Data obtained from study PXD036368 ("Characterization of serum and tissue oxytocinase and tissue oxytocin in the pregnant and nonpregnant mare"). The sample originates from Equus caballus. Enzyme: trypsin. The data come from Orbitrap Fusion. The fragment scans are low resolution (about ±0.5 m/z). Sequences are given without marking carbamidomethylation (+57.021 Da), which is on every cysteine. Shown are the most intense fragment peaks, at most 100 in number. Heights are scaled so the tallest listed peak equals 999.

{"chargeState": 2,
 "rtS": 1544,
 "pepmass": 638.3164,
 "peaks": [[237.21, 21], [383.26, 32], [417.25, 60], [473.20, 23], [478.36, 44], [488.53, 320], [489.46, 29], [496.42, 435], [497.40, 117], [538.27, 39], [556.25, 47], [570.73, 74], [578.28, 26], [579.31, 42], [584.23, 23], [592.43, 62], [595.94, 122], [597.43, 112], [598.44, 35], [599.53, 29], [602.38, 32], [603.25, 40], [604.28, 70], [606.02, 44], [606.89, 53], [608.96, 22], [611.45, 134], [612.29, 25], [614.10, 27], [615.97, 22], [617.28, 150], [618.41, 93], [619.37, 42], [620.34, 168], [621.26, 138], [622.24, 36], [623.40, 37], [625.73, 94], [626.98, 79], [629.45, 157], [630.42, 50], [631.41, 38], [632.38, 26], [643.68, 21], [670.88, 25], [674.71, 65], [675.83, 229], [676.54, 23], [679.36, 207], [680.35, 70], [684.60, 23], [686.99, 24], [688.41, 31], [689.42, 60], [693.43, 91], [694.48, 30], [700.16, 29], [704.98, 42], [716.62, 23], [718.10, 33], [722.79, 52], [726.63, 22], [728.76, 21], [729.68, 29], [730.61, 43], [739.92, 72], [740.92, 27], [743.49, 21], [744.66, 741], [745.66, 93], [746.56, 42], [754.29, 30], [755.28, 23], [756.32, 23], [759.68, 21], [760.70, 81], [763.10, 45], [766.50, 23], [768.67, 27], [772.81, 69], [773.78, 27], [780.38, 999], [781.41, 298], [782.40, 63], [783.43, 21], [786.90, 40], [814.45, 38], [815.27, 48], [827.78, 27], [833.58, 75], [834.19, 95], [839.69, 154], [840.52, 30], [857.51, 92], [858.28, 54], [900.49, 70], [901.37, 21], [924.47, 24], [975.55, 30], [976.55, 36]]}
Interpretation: ATPLITPGSASTC
Conf.: 0.85
Formula: C53H90N14O20S
Monoisotopic mass: 1274.6177 Da
Mass error: +0.5 ppm
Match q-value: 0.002
Protein: FXYD domain-containing ion transport regulator (A0A5F5PKB2)
Organism: Equus caballus
Neutral mass: 1274.618 Da
Order not fixed by the main ion series: A1-L4, P7-C13
Fragment matches: b4 at 383.26 | b5-H2O at 478.36 | b5 at 496.42 | b5 M+1 at 497.40 | b6 at 597.43 | b6 M+1 at 598.44 | parent-H2O^2+ at 629.45 | b7-H2O at 676.54 | y7 at 679.36 | y7 M+1 at 680.35 | y8 at 780.38 | y8 M+1 at 781.41